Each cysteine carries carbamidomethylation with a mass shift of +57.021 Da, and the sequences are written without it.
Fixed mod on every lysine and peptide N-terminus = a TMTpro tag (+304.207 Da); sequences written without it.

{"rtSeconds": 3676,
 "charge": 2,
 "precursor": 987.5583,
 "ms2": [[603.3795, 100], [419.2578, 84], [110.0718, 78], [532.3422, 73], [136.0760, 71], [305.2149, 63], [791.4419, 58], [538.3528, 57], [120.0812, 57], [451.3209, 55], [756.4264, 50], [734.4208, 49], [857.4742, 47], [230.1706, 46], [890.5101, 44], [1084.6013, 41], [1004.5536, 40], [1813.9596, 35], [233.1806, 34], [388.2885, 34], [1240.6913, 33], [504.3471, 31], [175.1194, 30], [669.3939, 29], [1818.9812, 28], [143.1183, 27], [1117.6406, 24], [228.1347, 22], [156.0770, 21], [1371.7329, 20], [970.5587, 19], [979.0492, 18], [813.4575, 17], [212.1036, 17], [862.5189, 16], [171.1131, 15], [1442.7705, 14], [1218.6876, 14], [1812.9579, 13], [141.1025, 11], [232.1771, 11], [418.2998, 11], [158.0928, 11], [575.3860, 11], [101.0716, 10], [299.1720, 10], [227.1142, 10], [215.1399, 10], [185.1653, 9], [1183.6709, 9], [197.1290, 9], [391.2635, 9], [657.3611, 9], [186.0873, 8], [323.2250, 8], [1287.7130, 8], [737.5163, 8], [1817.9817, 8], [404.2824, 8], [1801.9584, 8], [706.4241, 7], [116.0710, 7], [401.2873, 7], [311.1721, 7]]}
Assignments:
  451.3209 y1 +K
  538.3528 y2 +S
  669.3939 y3 +M
  756.4264 y4 +S
  857.4742 y5 +T
  970.5587 y6 +L
  1084.6013 y7 +N
  1183.6709 y8 +V
  1240.6913 y9 +G
  1371.7329 y10 +M
  1442.7705 y11 +A
  419.2578 b1 +N
  532.3422 b2 +L
  603.3795 b3 +A
  734.4208 b4 +M
  791.4419 b5 +G
  890.5101 b6 +V
  1004.5536 b7 +N
  1117.6406 b8 +L
  1218.6876 b9 +T
  1287.7130 b10-H2O
  391.2635 a1
  504.3471 a2
  575.3860 a3
  706.4241 a4
  862.5189 a6
  979.0492 precursor-NH3^2+
  197.1290 int LT-H2O
  215.1399 int LT
  228.1347 int NL
  305.2149 whole tag
Peptide call: NLAMGVNLTSMSK
ID confidence: secure
PTMs: only the fixed ones
Formula: C72[13C]14H150N18[15N]4O25S2
Precursor error: +4.3 ppm
Matched intensity: 61%
Bond coverage: 12 of 12
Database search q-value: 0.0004
From protein: Proliferating cell nuclear antigen (PCNA, P12004)
Taxon: Homo sapiens
Observed mass: 1973.102 Da
Order not fixed by the main ion series: none

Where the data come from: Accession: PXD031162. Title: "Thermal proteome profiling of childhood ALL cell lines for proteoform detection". Sample from Homo sapiens. Sample details: material: cells; health: childhood B cell precursor acute lymphoblastic leukemia; extract: soluble protein after heat treatment; fraction: 55. The proteins had been digested by trypsin. How were the spectra acquired? On Q Exactive HF, using HCD.